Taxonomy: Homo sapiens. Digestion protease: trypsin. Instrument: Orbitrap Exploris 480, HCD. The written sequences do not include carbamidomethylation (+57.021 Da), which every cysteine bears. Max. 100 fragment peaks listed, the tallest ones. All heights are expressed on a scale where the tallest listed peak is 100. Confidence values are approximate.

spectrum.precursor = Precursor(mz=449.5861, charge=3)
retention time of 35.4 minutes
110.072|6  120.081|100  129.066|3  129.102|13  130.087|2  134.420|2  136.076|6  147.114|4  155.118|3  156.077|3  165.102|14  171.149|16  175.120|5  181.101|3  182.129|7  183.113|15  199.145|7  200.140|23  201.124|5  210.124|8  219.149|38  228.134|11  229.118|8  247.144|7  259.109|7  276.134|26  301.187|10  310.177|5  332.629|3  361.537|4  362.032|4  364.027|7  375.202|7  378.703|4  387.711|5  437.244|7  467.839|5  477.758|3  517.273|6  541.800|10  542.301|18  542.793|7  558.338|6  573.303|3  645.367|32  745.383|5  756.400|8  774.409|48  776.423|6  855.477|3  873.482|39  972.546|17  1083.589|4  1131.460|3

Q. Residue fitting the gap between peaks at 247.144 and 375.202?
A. The match is glutamine (Q): gap 128.058, residue mass 128.059.

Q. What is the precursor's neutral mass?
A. Neutral mass = 3 × (m/z − 1.00728) = 1345.736 Da.

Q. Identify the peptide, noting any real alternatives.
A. VFQVVESTRPGK, secure, 99%

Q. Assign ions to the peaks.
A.
- 120.08: immonium F
- 774.41: y(7)+
- 873.48: y(8)+
- 219.15: a(2)+
- 645.37: y(6)+
- 276.13: int(FQ)
- 200.14: int(QV-CO)
- 542.30: y(10)-NH3++
- 972.55: y(9)+
- 171.15: int(VV-CO)
- 129.10: y(1)-H2O+
- 228.13: int(QV)
- 541.80: y(10)-H2O++
- 301.19: y(3)+
- 756.40: y(7)-H2O+
- 229.12: int(VE)
- 247.14: b(2)+
- 199.15: int(VV)
- 375.20: b(3)+
- 437.24: y(8)++
- 558.34: y(5)+
- 201.12: int(VE-CO)
- 387.71: y(7)++
- 378.70: y(7)-H2O++
- 1083.59: y(10)-NH3+
- 147.11: y(1)+
- 855.48: y(8)-H2O+
- 130.09: y(1)-NH3+

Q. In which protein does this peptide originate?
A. Heparanase (HPSE, Q9Y251), residues 326 to 337.

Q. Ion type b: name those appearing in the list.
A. b2 and b3.